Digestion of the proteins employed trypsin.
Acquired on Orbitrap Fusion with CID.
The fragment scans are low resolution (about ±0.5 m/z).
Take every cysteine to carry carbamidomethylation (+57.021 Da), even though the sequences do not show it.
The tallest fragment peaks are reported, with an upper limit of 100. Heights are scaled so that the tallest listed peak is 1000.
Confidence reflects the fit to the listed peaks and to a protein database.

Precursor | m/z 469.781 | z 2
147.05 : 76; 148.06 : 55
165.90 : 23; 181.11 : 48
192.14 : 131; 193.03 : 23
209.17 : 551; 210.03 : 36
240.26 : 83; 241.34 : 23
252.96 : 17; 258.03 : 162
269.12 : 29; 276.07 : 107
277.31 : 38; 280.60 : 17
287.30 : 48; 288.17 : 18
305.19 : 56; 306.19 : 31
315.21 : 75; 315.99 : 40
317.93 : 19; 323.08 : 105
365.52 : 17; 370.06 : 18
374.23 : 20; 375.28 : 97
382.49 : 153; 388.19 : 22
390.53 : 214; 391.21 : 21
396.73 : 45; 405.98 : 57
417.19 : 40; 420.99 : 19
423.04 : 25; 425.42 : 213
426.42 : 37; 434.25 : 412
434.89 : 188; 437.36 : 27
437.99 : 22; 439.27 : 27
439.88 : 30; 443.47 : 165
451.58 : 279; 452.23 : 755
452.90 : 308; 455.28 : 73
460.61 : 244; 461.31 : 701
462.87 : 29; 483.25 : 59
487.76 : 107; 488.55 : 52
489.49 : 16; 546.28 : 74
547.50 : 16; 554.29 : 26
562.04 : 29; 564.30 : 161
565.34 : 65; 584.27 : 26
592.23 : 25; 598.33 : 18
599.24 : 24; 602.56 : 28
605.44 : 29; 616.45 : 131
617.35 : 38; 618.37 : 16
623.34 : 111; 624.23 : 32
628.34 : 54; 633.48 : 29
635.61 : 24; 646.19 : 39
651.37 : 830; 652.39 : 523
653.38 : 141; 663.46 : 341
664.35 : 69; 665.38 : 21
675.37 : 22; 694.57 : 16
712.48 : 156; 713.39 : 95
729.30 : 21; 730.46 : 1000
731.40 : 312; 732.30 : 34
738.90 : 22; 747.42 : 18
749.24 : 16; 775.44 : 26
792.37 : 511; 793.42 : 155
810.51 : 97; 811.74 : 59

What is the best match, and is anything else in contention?
- AHNKLVEK	0.99

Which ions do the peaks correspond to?
730.46,y6
209.17,b2
792.37,b7
434.25,y7++ or b4-NH3
663.46,b6
731.40,y6 isotope
425.42,y7-H2O++
564.30,b5
712.48,y6-H2O
793.42,b7 isotope
616.45,y5
192.14,b2-NH3
276.07,y2
323.08,b3
375.28,y3
713.39,y6-H2O isotope
546.28,b5-H2O
664.35,b6 isotope
565.34,b5 isotope
305.19,b3-H2O
181.11,a2
617.35,y5 isotope
775.44,b7-NH3

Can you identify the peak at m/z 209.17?
The ion b2 accounts for m/z 209.17: the first 2 residues (AH), charge 1+.

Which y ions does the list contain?
y2, y3, y5 and y6.